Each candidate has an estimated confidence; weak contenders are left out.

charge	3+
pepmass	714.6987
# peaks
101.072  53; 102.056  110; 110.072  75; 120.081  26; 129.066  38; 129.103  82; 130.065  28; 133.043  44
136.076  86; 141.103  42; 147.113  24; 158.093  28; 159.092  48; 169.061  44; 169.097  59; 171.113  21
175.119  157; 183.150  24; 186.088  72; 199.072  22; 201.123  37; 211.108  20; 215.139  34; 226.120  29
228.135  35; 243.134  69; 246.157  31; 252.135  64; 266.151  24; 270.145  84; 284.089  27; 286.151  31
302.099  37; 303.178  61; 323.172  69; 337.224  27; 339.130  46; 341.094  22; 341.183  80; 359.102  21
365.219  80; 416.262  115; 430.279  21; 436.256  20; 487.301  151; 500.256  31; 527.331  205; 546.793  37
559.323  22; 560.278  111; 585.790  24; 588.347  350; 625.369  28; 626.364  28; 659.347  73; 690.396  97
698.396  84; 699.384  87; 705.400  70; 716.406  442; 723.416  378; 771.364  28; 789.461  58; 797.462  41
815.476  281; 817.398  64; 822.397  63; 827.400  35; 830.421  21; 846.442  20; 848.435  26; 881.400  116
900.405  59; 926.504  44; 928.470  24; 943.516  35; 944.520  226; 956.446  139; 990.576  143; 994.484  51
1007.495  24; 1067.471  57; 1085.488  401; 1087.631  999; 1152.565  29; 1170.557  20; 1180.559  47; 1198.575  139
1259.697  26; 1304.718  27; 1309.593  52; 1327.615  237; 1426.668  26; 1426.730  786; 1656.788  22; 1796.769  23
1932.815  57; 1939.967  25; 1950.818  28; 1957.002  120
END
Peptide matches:
- GQGTRPTEEELEVQTALQR | 99%
Elemental formula: C88H148N28O34 | Precursor error: +1.4 ppm | Explained intensity: 51% | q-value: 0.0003 | Source protein: Signal recognition particle receptor alpha subunit, putative (Tb11.01.1650, Q383U0) | Protein positions: 231-249 | Order not fixed by the main ion series: G1-Q2, G3-R5, P6-E8
Labelled peaks: 175.119 (y_1), 303.178 (y_2), 416.262 (y_3), 487.301 (y_4), 588.347 (y_5), 716.406 (y_6), 815.476 (y_7), 944.520 (y_8), 1957.002 (y_17), 186.088 (b_2), 500.256 (b_5), 827.400 (b_8), 956.446 (b_9), 1085.488 (b_10), 1198.575 (b_11), 1327.615 (b_12), 286.151 (y_2-NH3), 698.396 (y_6-H2O), 699.384 (y_6-NH3), 797.462 (y_7-H2O), 926.504 (y_8-H2O), 1426.730 (y_12-H2O), 1939.967 (y_17-NH3), 169.061 (b_2-NH3), 1067.471 (b_10-H2O), 1180.559 (b_11-H2O), 1309.593 (b_12-H2O), 158.093 (a_2), 215.139 (EL-CO internal), 228.135 (VQ internal), 243.134 (EL internal), 101.072 (Q immonium), 102.056 (E immonium)

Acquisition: Material from Trypanosoma brucei was analysed. Proteins were cut into peptides with trypsin. Instrument = Q Exactive. Fragment m/z values are singly charged equivalents where a charge could be assigned, and as recorded otherwise.